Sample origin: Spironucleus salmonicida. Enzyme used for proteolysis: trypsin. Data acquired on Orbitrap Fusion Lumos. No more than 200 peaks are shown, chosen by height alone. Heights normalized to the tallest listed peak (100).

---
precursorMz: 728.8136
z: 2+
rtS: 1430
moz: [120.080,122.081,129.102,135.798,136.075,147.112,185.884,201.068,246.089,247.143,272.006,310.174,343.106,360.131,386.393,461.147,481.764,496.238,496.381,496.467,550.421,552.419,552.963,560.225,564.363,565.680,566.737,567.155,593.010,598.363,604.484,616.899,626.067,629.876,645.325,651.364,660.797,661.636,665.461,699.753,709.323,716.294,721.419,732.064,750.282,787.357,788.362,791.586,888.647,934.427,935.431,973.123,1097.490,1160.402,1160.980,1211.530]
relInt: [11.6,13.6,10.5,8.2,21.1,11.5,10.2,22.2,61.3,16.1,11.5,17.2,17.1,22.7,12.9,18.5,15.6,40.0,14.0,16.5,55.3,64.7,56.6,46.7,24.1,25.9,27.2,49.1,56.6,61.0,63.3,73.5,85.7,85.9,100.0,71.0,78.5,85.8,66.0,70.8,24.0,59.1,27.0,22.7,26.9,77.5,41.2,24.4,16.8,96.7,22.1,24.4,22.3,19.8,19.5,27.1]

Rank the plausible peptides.
MNNYFYQGEYK
Match probability: 0.99
Alternative assignments: none in contention

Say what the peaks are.
120.080 [imm F] | 129.102 [y1-H2O] | 136.075 [imm Y] | 147.112 [y1] | 246.089 [b2] | 310.174 [y2] | 343.106 [b3-NH3] | 360.131 [b3] | 496.238 [y4] | 787.357 [y6] | 788.362 [y6 M+1] | 934.427 [y7] | 935.431 [y7 M+1] | 1097.490 [y8] | 1211.530 [y9]

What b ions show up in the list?
b2 and b3.